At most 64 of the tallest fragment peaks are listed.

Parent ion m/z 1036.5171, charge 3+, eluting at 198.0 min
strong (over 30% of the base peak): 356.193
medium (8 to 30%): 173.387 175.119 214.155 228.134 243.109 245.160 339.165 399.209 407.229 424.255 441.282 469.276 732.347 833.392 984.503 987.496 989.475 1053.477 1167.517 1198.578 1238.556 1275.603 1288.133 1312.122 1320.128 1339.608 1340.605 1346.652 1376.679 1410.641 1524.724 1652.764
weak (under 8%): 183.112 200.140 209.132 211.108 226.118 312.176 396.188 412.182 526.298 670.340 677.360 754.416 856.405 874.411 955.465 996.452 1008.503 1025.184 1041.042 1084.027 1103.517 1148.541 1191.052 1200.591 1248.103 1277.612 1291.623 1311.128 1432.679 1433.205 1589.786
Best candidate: LNQIGSVTETLDAIELATANGYTSM[Oxidation]VSHR
Conf.: near certain, 99%
Competing matches: -
Monoisotopic mass: 3106.5241 Da; Precursor mass error: +1.7 ppm; Bonds covered: 18 of 28; Precursor neutral mass: 3106.529 Da; Stretches of unproven order: L1-N2, T8-I14, E15-L16, S24-V26
Matched peaks: b3+ = 356.19, b2+ = 228.13, y25++ = 1320.13, y10+ = 1167.52, y13+ = 1410.64, internal-NQ = 243.11, y22++ = 1198.58, y3+ = 399.21, b3-NH3+ = 339.17, y12+ 13C = 1340.61, y7+ = 833.39, b4+ = 469.28, y25-CH4SO++ = 1288.13, y12+ = 1339.61, y11+ = 1238.56, y9+ = 1053.48, a4+ = 441.28, y15+ = 1652.76, y1+ = 175.12, y9-CH4SO+ = 989.48, y12-CH4SO+ = 1275.60, y26++ = 1376.68, y6+ = 732.35, y23++ = 1248.10, b2-NH3+ = 211.11, y25-H2O++ = 1311.13, a2+ = 200.14, y10-CH4SO+ = 1103.52, y24++ = 1291.62, b5+ = 526.30, y8+ = 996.45, y2+ = 312.18

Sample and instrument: Experimental condition: organism: human gut microbiota; material: fecal microbes (stool). The protease here was trypsin. MS/MS on Orbitrap Fusion, fragmentation by HCD.